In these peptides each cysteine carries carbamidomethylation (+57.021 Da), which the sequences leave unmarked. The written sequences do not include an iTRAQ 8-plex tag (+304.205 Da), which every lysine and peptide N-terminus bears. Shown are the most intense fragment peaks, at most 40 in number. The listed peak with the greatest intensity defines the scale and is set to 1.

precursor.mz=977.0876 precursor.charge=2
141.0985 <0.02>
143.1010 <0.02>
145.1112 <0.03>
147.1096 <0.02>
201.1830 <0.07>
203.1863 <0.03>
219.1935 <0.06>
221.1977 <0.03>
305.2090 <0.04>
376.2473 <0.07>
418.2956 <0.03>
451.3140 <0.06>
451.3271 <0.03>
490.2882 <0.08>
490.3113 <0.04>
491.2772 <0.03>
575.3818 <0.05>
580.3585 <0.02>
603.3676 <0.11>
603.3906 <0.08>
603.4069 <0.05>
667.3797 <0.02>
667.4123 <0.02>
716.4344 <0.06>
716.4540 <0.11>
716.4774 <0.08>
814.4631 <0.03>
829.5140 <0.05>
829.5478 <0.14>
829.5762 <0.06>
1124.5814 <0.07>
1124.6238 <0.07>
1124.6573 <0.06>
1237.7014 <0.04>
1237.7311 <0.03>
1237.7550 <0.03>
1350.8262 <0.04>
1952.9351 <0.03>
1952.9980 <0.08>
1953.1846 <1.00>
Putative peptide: ANIILPAAAFSEK (high, 99%)
PTMs: only the fixed ones
Chemical formula: C76[13C]14H149N21[15N]2O24
Mass error: +2.6 ppm
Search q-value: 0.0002
Identified fragments: 451.3140 is y1, 580.3585 is y2, 667.3797 is y3, 814.4631 is y4, 1124.6238 is y8, 1237.7014 is y9, 376.2473 is b1, 490.2882 is b2, 603.3676 is b3, 716.4540 is b4, 829.5478 is b5, 575.3818 is a3, 305.2090 is whole tag

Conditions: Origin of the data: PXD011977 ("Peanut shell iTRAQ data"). The sample comes from Arachis hypogaea. Recorded for this sample: run type: fraction series; material: shell; extract: high-pH reversed-phase peptide fraction; itraq channels: mixed treatment conditions. The digesting enzyme was trypsin. Instrument: TripleTOF 5600.